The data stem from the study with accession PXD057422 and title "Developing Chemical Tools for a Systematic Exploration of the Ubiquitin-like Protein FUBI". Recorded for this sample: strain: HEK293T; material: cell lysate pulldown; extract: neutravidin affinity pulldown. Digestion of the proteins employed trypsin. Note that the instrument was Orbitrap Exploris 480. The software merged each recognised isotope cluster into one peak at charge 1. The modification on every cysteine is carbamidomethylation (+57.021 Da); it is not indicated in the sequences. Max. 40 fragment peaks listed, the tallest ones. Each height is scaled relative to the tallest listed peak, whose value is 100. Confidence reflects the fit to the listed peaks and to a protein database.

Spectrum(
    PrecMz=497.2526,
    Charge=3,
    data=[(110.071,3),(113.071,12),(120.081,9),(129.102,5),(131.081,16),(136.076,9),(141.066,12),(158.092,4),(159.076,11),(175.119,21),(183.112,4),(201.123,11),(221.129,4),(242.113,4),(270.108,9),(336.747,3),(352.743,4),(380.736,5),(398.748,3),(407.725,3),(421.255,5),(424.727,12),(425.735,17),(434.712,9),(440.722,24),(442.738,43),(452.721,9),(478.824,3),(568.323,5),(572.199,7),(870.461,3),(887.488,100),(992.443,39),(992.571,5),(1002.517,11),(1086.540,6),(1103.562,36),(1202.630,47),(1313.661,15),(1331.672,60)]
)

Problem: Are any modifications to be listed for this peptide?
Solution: No.

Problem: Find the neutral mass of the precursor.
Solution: 1488.736 Da [(m/z − 1.00728) × 3].

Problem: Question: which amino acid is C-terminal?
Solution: R (arginine).

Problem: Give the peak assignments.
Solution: 175.119: y1; 421.255: y3; 568.323: y4; 887.488: y6; 1002.517: y7; 1103.562: y8; 1202.630: y9; 1331.672: y10; 159.076: b2; 158.092: y1-NH3; 870.461: y6-NH3; 1086.540: y8-NH3; 1313.661: y10-H2O; 141.066: b2-H2O; 270.108: b3-H2O; 131.081: a2; 183.112: internal-VT-H2O; 201.123: internal-VT; 120.081: immonium F; 136.076: immonium Y

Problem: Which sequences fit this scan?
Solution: GTEVTDYRFFVR (prob. 99%)